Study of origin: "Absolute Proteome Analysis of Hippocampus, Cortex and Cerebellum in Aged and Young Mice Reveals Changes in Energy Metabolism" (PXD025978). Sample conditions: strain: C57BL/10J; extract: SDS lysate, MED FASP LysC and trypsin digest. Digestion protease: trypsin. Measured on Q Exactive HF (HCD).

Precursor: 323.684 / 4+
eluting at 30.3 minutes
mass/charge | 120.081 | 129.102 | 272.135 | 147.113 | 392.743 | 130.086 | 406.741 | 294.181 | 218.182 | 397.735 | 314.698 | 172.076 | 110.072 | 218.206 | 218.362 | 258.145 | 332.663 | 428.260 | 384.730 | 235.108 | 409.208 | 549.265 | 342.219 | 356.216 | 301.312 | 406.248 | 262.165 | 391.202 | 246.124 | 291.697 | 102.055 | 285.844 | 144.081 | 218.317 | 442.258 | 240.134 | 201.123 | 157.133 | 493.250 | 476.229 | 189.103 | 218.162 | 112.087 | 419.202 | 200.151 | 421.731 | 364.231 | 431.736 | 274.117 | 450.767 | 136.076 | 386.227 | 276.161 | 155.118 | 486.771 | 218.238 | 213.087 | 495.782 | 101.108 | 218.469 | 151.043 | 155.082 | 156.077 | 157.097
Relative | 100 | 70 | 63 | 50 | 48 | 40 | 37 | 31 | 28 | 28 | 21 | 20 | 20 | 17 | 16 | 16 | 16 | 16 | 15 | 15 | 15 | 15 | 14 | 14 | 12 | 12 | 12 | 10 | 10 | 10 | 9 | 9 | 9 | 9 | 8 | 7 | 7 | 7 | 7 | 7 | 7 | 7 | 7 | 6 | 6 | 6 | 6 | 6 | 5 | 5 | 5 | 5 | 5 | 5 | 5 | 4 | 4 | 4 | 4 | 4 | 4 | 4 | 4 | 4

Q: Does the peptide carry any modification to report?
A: No, there is none to report.

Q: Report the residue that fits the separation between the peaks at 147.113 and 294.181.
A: Taking the difference yields 147.068, in agreement with phenylalanine (F), residue mass 147.068.

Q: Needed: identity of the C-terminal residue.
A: Residue: lysine (K).

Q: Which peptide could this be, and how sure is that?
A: GVRIRETADFK (99%)

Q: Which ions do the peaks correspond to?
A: {"imm K": 101.108, "imm E": 102.055, "imm R-NH3": 112.087, "imm F": 120.081, "a(2)": 129.102, "y(1)-NH3": 130.086, "y(1)": 147.113, "b(2)": 157.097, "b(5) 2+": 291.697, "y(2)": 294.181, "b(6) 2+": 356.216, "y(3)-H2O": 391.202, "b(7)-H2O 2+": 397.735, "b(7) 2+": 406.741, "y(3)": 409.208, "b(8) 2+": 442.258}

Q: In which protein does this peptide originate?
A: Filamin-B (Flnb, Q80X90), residues 466 to 476.

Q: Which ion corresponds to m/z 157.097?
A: The annotation at m/z 157.097 is b(2), which stands for the first 2 residues (GV), charge 1+.

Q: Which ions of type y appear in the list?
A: y1, y2 and y3.